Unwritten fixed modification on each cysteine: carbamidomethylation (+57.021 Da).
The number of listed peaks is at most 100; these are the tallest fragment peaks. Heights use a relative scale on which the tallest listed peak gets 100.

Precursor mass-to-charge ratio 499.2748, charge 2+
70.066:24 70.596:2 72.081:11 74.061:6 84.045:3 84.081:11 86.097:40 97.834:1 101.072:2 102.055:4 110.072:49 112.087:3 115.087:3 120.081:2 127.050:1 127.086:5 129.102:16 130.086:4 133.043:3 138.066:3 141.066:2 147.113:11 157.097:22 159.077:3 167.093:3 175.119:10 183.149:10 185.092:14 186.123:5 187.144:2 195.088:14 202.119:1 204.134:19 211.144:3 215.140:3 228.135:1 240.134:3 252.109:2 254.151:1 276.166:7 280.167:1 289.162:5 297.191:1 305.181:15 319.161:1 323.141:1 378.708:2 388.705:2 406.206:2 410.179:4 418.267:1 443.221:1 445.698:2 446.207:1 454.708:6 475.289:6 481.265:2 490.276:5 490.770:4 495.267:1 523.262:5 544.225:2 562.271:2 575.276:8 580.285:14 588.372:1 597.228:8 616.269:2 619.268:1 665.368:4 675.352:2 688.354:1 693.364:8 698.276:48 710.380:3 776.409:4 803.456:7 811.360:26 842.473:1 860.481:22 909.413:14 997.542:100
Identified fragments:
y1 147.11
y2 204.13
y3 305.18
y4 418.27
y5 475.29
y6 588.37
y9 803.46
y10 860.48
b2 195.09
b3 252.11
b5 410.18
b6 523.26
b7 580.29
b8 693.36
y1-H2O 129.10
y1-NH3 130.09
y2-H2O 186.12
y10-H2O 842.47
b7-H2O 562.27
b8-H2O 675.35
b9-H2O 776.41
b9-H2O++ 388.71
a2 167.09
a6 495.27
a8 665.37
parent-H2O++ 490.28
parent 997.54
Imm-T 74.06
Imm-K-NH3 84.08
Imm-L/I 86.10
Imm-H 110.07
Rank 1: HGGSAIGLTGK - almost certain
Modifications: none | Calculated mass: 996.5352 Da | Matched intensity: 57% | Cleavages seen: 9 of 10 | Protein match: Acetylglutamate kinase (argB, Q9HTN2) | Residues whose order the peaks leave open: S4-A5

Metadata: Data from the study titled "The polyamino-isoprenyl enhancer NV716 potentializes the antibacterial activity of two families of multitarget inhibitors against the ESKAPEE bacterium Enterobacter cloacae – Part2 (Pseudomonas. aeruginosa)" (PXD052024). Origin (species): Pseudomonas aeruginosa BWHPSA046. Conditions of this sample: strain: PAO1; material: total cell lysate; extract: streptavidin enrichment of desthiobiotin-clicked proteins. Proteolysis was carried out with trypsin. What were the spectra measured on? Q Exactive Plus. Fragment peaks have been charge-reduced to 1+ wherever their charge could be determined.